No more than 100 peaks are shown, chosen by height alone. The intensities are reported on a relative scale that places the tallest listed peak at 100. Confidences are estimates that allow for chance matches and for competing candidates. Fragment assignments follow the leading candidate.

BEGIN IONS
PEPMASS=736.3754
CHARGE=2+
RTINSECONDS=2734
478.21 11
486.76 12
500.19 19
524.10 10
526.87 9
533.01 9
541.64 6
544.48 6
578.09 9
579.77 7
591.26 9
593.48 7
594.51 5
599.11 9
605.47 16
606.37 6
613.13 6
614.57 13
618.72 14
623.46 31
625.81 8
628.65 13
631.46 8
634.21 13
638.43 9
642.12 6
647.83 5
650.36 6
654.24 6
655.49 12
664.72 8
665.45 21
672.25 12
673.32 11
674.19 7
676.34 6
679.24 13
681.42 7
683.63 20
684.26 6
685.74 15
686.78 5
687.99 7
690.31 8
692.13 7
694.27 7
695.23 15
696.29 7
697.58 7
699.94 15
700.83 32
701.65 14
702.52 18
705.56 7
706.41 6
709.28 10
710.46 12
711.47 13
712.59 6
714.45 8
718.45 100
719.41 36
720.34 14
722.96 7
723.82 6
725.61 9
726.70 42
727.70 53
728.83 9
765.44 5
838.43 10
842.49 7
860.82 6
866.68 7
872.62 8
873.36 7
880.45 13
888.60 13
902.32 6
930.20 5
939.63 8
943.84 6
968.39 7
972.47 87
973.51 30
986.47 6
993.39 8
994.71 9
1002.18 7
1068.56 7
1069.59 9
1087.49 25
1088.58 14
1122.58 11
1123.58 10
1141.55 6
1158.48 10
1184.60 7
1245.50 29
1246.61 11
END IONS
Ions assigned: 533.01 y4, 634.21 y5, 972.47 y8, 486.76 y8 2+, 1087.49 y9, 1158.48 y10, 1245.50 y11, 623.46 y11 2+, 500.19 b5, 710.46 b7, 838.43 b8, 939.63 b9, 1068.56 b10, 1141.55 y10-NH3, 727.70 precursor-H2O 2+, 973.51 y8 iso1, 1088.58 y9 iso1, 1246.61 y11 iso1
What it could be:
  ILSADPLQTEC[+57.0215]PK (high)
Chemical formula: C63H106N16O22S; Intensity explained: 30%; Backbone bonds with an ion: 8 of 12; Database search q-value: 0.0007; Observed mass: 1470.736 Da; Stretches of unproven order: P6-L7, C11-K13

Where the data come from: Enzymatic digestion was performed using trypsin. Fragmentation was carried out by CID. Expect fragment mass errors of up to 0.5 m/z.